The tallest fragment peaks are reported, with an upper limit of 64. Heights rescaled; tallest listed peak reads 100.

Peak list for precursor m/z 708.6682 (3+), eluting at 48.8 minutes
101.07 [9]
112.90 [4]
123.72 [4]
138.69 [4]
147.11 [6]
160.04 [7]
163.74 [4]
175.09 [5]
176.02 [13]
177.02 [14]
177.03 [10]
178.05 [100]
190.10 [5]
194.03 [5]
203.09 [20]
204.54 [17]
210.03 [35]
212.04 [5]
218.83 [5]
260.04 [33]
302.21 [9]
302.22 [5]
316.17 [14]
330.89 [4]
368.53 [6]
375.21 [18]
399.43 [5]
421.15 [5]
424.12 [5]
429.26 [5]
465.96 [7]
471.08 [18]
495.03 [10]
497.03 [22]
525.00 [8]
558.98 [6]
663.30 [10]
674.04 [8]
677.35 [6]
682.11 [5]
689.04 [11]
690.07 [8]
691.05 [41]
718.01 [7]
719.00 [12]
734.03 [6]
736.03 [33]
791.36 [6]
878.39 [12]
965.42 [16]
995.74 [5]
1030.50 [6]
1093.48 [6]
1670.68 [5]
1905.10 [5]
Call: MALLTQTQGSQSSQC[Carbamidomethyl]QPMK
Confidence: confident, 99%
PTMs: carbamidomethylation on C15
Chemical formula: C85H146N26O31S3
Theoretical neutral mass: 2122.9809 Da
Precursor mass error: +0.9 ppm
Protein: Zinc finger protein with KRAB and SCAN domains 4 (ZKSCAN4, Q969J2)
Protein positions: 156-174
Species: Homo sapiens
Observed mass: 2122.983 Da
Order taken from the database: M1-A2, T5-S10, C15-Q16, P17-M18
Peak annotations: imm(Q) = 101.07; y1 = 147.11; a2 = 175.09; b2 = 203.09; b3 = 316.17; y3 = 375.21; b4 = 429.26; y5 = 663.30; y6 = 791.36; y7 = 878.39; y8 = 965.42; y9 = 1093.48

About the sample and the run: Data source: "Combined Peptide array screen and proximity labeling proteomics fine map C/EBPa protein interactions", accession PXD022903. Species: Homo sapiens. Conditions of this sample: strain: NB4; material: cells; extract: neutravidin pulldown of biotinylated proteins; method: BioID, label-free DDA, Q Exactive HF-X. Proteolysis was carried out with trypsin. Precursors were fragmented using HCD.